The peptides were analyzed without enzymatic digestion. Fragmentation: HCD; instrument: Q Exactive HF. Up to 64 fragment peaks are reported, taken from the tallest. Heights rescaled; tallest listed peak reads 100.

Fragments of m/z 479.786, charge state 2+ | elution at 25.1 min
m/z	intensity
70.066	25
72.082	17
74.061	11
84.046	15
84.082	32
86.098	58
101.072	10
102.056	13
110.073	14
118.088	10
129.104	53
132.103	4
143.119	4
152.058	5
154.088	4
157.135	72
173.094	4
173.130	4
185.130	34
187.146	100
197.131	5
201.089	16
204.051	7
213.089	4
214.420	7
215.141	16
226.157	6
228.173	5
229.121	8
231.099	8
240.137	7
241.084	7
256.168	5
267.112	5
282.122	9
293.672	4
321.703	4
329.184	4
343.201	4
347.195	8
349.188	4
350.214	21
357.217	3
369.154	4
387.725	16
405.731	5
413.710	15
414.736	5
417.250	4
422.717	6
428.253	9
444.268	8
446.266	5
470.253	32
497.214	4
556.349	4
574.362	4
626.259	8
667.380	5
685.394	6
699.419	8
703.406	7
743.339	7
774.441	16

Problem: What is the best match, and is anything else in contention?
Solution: ALAEKVKEA
Est. probability: 0.99

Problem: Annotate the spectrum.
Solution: {"imm V": 72.082, "imm E-H2O": 84.046, "imm K-NH3": 84.082, "imm L/I": 86.098, "imm E": 102.056, "a2": 157.135, "b2": 185.130, "y2-H2O": 201.089, "a3": 228.173, "b3": 256.168, "y3-H2O": 329.184, "y6-H2O²⁺": 343.201, "y3": 347.195, "internal-EKV": 357.217, "y7²⁺": 387.725, "y4-H2O": 428.253, "y8²⁺": 444.268, "y4": 446.266, "y5-H2O": 556.349, "y5": 574.362, "y6-H2O": 685.394, "y6": 703.406, "y7": 774.441}

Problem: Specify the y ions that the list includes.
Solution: y3, y4, y5, y6, y7 and y8.

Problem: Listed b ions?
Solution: b2 and b3.

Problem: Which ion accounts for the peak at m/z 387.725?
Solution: The m/z 387.725 peak is y7²⁺, meaning the last 7 residues (AEKVKEA), charge 2+.